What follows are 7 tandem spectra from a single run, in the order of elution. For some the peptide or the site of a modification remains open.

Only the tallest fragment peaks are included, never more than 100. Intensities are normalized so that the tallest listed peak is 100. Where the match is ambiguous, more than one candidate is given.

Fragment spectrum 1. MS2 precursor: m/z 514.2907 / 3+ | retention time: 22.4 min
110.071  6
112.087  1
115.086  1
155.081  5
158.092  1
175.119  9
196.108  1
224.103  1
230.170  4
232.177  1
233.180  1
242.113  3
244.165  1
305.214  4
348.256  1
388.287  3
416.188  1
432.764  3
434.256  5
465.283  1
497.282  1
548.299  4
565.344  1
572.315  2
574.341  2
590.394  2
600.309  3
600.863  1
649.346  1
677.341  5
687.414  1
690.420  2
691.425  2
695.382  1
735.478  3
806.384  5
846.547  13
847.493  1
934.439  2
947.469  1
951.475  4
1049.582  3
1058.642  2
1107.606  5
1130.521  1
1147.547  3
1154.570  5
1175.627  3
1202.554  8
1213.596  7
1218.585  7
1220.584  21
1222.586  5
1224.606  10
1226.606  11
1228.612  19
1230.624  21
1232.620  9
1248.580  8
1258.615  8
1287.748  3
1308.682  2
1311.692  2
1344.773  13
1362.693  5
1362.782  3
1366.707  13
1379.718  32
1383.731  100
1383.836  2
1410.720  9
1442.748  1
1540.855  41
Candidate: [+304.2071]-ENEEQK[+304.2071]R
Reliability: high, 90%
Calculated mass: 1539.8502 Da | Precursor error: +0.0 ppm | Explained intensity: 19% | Bond coverage: 6 of 6 | From protein: Glutamate dehydrogenase 1, mitochondrial (Glud1, P10860)
Labelled peaks: 112.087 is Imm-R-NH3 | 158.092 is y1-NH3 | 175.119 is y1 | 305.214 is whole tag | 432.764 is y4++ | 434.256 is b1 | 497.282 is y5++ | 548.299 is b2 | 590.394 is y2-NH3 | 649.346 is a3 | 677.341 is b3 | 735.478 is y3 | 806.384 is b4 | 847.493 is y4-NH3 | 934.439 is b5 | 1107.606 is y6 | 1540.855 is parent

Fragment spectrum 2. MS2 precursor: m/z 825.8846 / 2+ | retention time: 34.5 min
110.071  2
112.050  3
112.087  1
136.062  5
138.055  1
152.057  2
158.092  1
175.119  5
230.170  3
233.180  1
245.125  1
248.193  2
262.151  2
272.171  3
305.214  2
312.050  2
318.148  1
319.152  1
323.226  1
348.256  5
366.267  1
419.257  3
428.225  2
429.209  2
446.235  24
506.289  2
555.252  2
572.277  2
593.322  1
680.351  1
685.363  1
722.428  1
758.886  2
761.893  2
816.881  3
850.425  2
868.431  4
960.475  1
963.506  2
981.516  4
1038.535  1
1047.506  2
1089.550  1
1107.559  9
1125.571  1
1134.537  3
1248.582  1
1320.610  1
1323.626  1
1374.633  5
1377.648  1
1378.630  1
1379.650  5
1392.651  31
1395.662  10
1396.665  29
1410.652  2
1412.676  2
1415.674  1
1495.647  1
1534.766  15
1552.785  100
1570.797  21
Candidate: [+304.2071]-NSSSSTIGS[+79.9663]PSSR
Reliability: very high, 99%
Calculated mass: 1649.7582 Da | Precursor error: -2.2 ppm | Explained intensity: 23% | Bond coverage: 10 of 12 | From protein: Vacuolar protein sorting 13 homolog D (Vps13d, A0A8I6GHP9)
Labelled peaks: 112.087 is Imm-R-NH3 | 158.092 is y1-NH3 | 175.119 is y1 | 245.125 is y2-NH3 | 262.151 is y2 | 305.214 is whole tag | 419.257 is b1 | 428.225 is y4-H2O | 429.209 is y4-NH3 | 446.235 is y4 | 506.289 is b2 | 572.277 is y6-H3PO4 | 593.322 is b3 | 680.351 is b4 | 685.363 is y7-H3PO4 | 816.881 is parent-H2O++ | 850.425 is b6-H2O | 868.431 is b6 | 960.475 is y10-H3PO4 | 963.506 is b7-H2O | 981.516 is b7 | 1038.535 is b8 | 1047.506 is y11-H3PO4 | 1107.559 is b9-H3PO4 | 1134.537 is y12-H3PO4

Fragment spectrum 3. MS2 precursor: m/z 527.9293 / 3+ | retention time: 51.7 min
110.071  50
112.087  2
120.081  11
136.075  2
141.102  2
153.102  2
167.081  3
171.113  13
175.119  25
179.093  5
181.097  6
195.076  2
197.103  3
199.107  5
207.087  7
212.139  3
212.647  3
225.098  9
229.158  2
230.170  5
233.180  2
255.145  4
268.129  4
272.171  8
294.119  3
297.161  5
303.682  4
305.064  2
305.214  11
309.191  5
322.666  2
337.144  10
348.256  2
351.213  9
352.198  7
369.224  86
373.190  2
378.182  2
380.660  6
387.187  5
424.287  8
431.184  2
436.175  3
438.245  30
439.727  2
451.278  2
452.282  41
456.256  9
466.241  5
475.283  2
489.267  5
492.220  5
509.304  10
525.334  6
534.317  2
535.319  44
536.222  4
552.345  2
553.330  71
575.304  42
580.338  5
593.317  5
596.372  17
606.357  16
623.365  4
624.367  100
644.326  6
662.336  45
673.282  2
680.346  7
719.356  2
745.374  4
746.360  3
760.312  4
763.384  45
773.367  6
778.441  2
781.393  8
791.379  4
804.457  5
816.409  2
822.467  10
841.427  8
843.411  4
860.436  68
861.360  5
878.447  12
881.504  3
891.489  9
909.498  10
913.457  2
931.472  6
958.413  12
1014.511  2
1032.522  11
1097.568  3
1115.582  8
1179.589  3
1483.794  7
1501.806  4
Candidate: [+304.2071]-FTAPTSHS[+79.9663]PPR
Reliability: very high, 99%
Calculated mass: 1580.7673 Da | Precursor error: -0.8 ppm | Explained intensity: 81% | Bond coverage: 10 of 10 | From protein: Neuronal tyrosine-phosphorylated phosphoinositide-3-kinase adaptor 2 (Nyap2, A0A8I5ZK71)
Labelled peaks: 110.071 is Imm-H | 112.087 is Imm-R-NH3 | 120.081 is Imm-F | 171.113 is int(PT-CO) | 175.119 is y1 | 181.097 is int(PT-H2O) | 197.103 is int(SH-CO) | 199.107 is int(PT) | 207.087 is int(SH-H2O) | 225.098 is int(SH) | 255.145 is y2-NH3 | 272.171 is y2 | 305.064 is int(HS[+79.9663]) | 305.214 is whole tag | 337.144 is y5++ | 351.213 is y3-H2O | 352.198 is y3-NH3 | 369.224 is y3 | 380.660 is y6++ | 424.287 is a1 | 431.184 is y7++ | 438.245 is y4-H3PO4 | 452.282 is b1 | 466.241 is y9-H3PO4++ | 525.334 is a2 | 535.319 is b2-H2O | 536.222 is y4 | 553.330 is b2 | 575.304 is y5-H3PO4 | 596.372 is a3 | 606.357 is b3-H2O | 624.367 is b3 | 662.336 is y6-H3PO4 | 673.282 is y5 | 760.312 is y6 | 763.384 is y7-H3PO4 | 804.457 is b5-H2O | 822.467 is b5 | 860.436 is y8-H3PO4 | 861.360 is y7 | 881.504 is a6 | 891.489 is b6-H2O | 909.498 is b6 | 931.472 is y9-H3PO4 | 958.413 is y8 | 1032.522 is y10-H3PO4 | 1115.582 is b8-H3PO4

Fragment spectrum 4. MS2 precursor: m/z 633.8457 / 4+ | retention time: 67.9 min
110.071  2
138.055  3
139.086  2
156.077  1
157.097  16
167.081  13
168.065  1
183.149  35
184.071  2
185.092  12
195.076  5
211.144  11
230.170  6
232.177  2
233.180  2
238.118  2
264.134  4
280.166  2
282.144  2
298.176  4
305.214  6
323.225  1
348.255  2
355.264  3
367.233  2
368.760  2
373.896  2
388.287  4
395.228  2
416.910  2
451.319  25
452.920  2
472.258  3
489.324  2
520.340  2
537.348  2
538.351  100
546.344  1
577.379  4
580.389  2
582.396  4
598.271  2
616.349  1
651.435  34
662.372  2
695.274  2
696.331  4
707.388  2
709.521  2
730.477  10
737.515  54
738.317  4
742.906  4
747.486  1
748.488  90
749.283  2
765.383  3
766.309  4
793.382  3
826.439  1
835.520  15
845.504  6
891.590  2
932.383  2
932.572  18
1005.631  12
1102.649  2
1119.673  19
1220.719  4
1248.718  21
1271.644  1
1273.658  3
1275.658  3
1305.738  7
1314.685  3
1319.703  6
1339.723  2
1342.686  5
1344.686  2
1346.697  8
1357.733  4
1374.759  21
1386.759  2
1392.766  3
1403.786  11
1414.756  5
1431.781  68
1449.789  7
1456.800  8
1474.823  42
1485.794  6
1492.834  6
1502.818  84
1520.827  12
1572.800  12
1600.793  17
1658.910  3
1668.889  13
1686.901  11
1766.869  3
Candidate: [+304.2071]-K[+304.2071]PGNNEGS[+79.9663]GAPSPLSK[+304.2071]
Reliability: very high, 99%
Calculated mass: 2531.3567 Da | Precursor error: -1.2 ppm | Explained intensity: 74% | Bond coverage: 13 of 15 | From protein: Clathrin coat assembly protein AP180 (Snap91, Q05140)
Labelled peaks: 157.097 is int(PS-CO) | 167.081 is int(PS-H2O) | 183.149 is int(PL-CO) | 185.092 is int(PS) | 211.144 is int(PL) | 264.134 is int(PSP-H2O) | 280.166 is int(SPL-H2O) | 282.144 is int(PSP) | 298.176 is int(SPL) | 305.214 is whole tag | 395.228 is int(PSPL) | 451.319 is y1 | 520.340 is y2-H2O | 538.351 is y2 | 616.349 is b6-NH3++ | 651.435 is y3 | 709.521 is a1 | 730.477 is y4-H2O | 737.515 is b1 | 748.488 is y4 | 765.383 is b9++ | 835.520 is y5 | 891.590 is b3 | 932.572 is y6 | 1005.631 is b4 | 1102.649 is b5-NH3 | 1119.673 is b5 | 1220.719 is a6 | 1248.718 is b6 | 1305.738 is b7 | 1374.759 is b8-H3PO4 | 1431.781 is b9-H3PO4 | 1502.818 is b10-H3PO4 | 1572.800 is a10 | 1600.793 is b10 | 1686.901 is b12-H3PO4 | 1766.869 is b12-H2O

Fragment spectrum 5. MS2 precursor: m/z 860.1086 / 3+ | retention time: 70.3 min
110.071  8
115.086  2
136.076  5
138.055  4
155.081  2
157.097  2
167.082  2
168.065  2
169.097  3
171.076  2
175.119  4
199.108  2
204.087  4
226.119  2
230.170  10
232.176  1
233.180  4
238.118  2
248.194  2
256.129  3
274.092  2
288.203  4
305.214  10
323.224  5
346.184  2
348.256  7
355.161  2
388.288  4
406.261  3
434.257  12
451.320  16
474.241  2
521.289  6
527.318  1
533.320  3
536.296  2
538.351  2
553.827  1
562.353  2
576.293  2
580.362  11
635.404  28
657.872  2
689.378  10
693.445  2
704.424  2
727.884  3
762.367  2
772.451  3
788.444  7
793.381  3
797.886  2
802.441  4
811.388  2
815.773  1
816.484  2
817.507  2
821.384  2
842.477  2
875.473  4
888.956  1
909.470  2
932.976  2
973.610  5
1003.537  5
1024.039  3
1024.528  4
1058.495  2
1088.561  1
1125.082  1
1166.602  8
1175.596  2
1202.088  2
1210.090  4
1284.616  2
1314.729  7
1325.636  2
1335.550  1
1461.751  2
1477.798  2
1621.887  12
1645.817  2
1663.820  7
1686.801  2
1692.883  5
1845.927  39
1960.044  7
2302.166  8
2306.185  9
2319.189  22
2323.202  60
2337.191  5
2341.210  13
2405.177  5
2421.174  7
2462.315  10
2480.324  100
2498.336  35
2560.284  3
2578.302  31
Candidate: [+304.2071]-ESPAVSQYPEDRLS[+79.9663]PSK[+304.2071]
Reliability: very high, 99%
Calculated mass: 2577.2973 Da | Precursor error: +2.6 ppm | Explained intensity: 35% | Bond coverage: 13 of 16 | From protein: Bromodomain adjacent to zinc finger domain, 2A (Baz2a, A0ABK0LBX1)
Labelled peaks: 136.076 is Imm-Y | 238.118 is int(SPA-H2O) | 256.129 is int(SPA) | 305.214 is whole tag | 406.261 is a1 | 434.257 is b1 | 451.320 is y1 | 521.289 is b2 | 536.296 is y6++ | 538.351 is y2 | 635.404 is y3 | 657.872 is y9-H3PO4++ | 689.378 is b4 | 704.424 is y4-H3PO4 | 788.444 is b5 | 817.507 is y5-H3PO4 | 875.473 is b6 | 888.956 is b13++ | 973.610 is y6-H3PO4 | 1003.537 is b7 | 1024.039 is y16-H3PO4++ | 1166.602 is b8 | 1314.729 is y9-H3PO4 | 1477.798 is y10-H3PO4 | 1645.817 is b12-H2O | 1663.820 is b12 | 1686.801 is y11-NH3 | 1692.883 is y12-H3PO4 | 1845.927 is b14-H3PO4 | 1960.044 is y15-H3PO4 | 2578.302 is parent

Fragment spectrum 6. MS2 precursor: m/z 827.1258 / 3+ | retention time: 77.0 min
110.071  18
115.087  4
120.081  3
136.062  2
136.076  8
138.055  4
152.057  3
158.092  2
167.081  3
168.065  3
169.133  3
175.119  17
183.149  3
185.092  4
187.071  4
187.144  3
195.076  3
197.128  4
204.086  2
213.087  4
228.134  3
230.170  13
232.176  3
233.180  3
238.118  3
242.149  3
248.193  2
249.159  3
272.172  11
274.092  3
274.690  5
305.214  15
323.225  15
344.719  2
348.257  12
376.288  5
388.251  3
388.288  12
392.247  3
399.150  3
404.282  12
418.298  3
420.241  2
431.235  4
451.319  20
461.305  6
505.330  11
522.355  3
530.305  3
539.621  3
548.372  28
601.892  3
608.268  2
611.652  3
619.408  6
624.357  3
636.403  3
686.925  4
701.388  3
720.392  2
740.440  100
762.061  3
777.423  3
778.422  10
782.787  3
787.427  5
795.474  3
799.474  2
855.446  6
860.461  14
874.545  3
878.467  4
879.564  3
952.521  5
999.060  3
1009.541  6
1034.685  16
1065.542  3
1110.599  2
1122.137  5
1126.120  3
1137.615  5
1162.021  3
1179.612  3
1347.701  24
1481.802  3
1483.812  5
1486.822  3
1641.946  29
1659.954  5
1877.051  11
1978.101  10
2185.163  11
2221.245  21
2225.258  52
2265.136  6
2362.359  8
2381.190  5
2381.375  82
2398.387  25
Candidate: [+304.2071]-VTPK[+304.2071]PAS[+79.9663]TGPDPLVQQR
Reliability: very high, 98%
Calculated mass: 2478.3493 Da | Precursor error: +2.5 ppm | Explained intensity: 33% | Bond coverage: 11 of 16 | From protein: Cyclin-dependent kinase 5 regulatory subunit 2 (Cdk5r2, F1M491)
Labelled peaks: 158.092 is y1-NH3 | 175.119 is y1 | 305.214 is whole tag | 376.288 is a1 | 404.282 is b1 | 431.235 is y3 | 505.330 is b2 | 530.305 is y4 | 601.892 is b6++ | 636.403 is b7-H3PO4++ | 686.925 is b8-H3PO4++ | 740.440 is y6 | 952.521 is y8 | 1009.541 is y9 | 1034.685 is b4 | 1110.599 is y10 | 1179.612 is y11-H3PO4 | 1347.701 is y13-H3PO4 | 1641.946 is b11-H3PO4 | 1877.051 is y15-H3PO4 | 1978.101 is y16-H3PO4

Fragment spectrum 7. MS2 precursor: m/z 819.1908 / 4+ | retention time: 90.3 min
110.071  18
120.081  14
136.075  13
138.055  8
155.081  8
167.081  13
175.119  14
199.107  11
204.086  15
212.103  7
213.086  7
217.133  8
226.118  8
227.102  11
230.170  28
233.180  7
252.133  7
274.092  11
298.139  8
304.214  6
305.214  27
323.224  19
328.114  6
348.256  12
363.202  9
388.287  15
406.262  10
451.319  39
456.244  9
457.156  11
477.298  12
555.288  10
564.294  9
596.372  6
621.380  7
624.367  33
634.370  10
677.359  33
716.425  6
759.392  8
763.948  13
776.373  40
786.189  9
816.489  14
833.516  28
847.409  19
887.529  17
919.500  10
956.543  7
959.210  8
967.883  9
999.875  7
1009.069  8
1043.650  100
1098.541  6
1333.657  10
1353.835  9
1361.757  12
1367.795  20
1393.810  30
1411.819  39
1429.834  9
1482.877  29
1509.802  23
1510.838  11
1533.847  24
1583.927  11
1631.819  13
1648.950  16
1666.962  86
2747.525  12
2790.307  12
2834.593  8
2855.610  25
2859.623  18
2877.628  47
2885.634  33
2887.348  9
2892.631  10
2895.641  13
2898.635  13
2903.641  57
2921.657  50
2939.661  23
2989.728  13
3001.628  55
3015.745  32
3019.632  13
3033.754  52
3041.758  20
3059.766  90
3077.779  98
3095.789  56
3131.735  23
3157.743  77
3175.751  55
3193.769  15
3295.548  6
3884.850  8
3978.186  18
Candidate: [+304.2071]-TAFPSK[+304.2071]LETT[+79.9663]PTTS[+79.9663]PLPERK[+304.2071]
Reliability: moderate, 70%
Next best: [+304.2071]-TAFPSK[+304.2071]LETT[+79.9663]PTT[+79.9663]SPLPERK[+304.2071] [very low, 15%]; [+304.2071]-TAFPSK[+304.2071]LETT[+79.9663]PT[+79.9663]TSPLPERK[+304.2071] [very low, 10%]
Labelled peaks (best match): 120.081 is Imm-F | 304.214 is y2++ | 305.214 is whole tag | 406.262 is b1 | 451.319 is y1 | 477.298 is b2 | 596.372 is a3 | 624.367 is b3 | 816.489 is y4-NH3 | 833.516 is y4 | 1043.650 is y6 | 1353.835 is b7 | 1411.819 is y10-H3PO4 | 1482.877 is b8 | 1509.802 is y10 | 1583.927 is b9 | 1666.962 is b10-H3PO4

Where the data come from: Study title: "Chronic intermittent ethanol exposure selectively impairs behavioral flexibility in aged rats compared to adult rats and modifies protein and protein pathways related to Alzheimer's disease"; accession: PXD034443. Organism of origin: Rattus norvegicus. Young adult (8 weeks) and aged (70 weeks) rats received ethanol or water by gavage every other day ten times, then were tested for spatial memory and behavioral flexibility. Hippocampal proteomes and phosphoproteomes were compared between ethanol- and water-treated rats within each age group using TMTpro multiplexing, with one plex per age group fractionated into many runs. Sample conditions: material: hippocampus; time: aged (70 weeks old at start); extract: phosphopeptide enrichment; tmt mix: ethanol gavage and water gavage rats; fraction: 4. The proteins had been digested by trypsin. The instrument was Q Exactive HF.